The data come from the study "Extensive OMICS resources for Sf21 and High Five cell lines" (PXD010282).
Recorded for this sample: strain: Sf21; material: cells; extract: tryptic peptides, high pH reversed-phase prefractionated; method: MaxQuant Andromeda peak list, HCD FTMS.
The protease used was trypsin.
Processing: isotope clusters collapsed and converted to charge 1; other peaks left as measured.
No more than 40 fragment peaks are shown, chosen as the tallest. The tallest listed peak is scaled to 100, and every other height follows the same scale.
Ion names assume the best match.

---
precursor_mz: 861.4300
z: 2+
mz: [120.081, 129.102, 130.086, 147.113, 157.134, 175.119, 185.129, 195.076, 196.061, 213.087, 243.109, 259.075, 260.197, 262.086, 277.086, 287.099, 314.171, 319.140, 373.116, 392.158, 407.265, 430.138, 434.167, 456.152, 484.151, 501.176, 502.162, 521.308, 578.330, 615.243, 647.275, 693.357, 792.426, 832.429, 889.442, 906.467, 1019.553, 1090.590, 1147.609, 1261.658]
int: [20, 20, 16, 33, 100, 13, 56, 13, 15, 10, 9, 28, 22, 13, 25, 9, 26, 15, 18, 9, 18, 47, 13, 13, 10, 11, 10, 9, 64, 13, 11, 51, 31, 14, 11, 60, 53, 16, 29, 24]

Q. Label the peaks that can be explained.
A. {"y(1) +K": 147.11, "y(2) +I": 260.20, "y(3) +F": 407.27, "y(4) +N": 521.31, "y(5) +G": 578.33, "y(6) +D": 693.36, "y(7) +V": 792.43, "y(8) +N": 906.47, "y(9) +L": 1019.55, "y(10) +A": 1090.59, "y(11) +G": 1147.61, "y(12) +N": 1261.66, "b(2) +AI": 185.13, "b(3) +E": 314.17, "y(1)-H2O": 129.10, "y(1)-NH3": 130.09, "y(8)-NH3": 889.44, "b(6)-NH3": 615.24, "a(2)": 157.13, "NGA internal": 243.11, "EM[+15.9949]-H2O internal": 259.08, "M[+15.9949]N internal": 262.09, "EM[+15.9949] internal": 277.09, "DGN internal": 287.10, "GNF internal": 319.14, "DGNF internal": 434.17, "imm(F)": 120.08}

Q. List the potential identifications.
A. AIEM[+15.9949]NGALNVDGNFIK - 99%

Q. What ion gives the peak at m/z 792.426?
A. Assignment for m/z 792.426: y(7), i.e. the last 7 residues (VDGNFIK), charge 1+.

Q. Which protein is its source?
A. Eukaryotic translation initiation factor 4H isoform X1 (LOC118274793, A0A9R0DCT1, Spodoptera frugiperda), residues 93 to 108.

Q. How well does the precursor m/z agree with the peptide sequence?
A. Calc. m/z 861.4300, error 0.0 ppm.